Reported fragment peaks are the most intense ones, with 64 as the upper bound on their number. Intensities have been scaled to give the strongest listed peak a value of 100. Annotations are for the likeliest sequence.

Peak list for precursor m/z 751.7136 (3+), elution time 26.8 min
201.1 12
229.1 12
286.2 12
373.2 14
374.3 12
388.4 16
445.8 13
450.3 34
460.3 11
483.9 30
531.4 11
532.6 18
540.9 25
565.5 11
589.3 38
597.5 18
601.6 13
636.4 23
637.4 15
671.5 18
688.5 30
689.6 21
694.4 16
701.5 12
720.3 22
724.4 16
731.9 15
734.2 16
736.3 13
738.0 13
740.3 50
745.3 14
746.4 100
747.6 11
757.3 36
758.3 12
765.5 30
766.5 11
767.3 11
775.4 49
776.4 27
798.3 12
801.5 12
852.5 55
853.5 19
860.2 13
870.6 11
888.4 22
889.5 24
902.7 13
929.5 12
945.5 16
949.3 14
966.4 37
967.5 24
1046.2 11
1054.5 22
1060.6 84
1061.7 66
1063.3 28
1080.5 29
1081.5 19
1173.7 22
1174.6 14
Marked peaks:
450.3,y3 +FRK
565.5,y4 +D
636.4,y5 +A
765.5,y6 +E
852.5,y7 +S
966.4,y8 +N
483.9,y8 2+
1080.5,y9 +N
540.9,y9 2+
597.5,y10 2+ +L
740.3,y13 2+ +LGD
460.3,b4
589.3,b5 +E
688.5,b6 +V
775.4,b7 +S
388.4,b7 2+
945.5,b9 +LG
1060.6,b10 +D
1173.7,b11 +L
701.5,b13 2+ +NN
902.7,b17 2+
671.5,b6-NH3
870.6,b8-H2O
888.4,b8 or y16-H2O 2+
766.5,y6 isotope
776.4,b7 isotope
853.5,y7 isotope
967.5,y8 isotope
1061.7,b10 isotope
1081.5,y9 isotope
1174.6,b11 isotope
Call: GRVFEVSLGDLNNSEADFRK (very high, 99%)
Chemical formula: C97H153N29O33
Error: +0.2 ppm
Explained intensity: 59%
Cleavages seen: 13 of 19
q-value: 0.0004
Observed mass: 2252.119 Da
Stretches of unproven order: G1-F4, L8-G9, F18-K20

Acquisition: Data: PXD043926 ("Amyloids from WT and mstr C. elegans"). The sample comes from Caenorhabditis elegans. Recorded for this sample: strain: N2; genotype: wild type; material: whole worms; time: young adult; extract: amyloid enrichment (water-recovered, NaCl-precipitated insoluble fraction). The peptides result from digestion with trypsin. Acquisition details: instrument Orbitrap Fusion Lumos, fragmentation HCD. Low-resolution MS/MS; allow 0.5 m/z on fragment masses.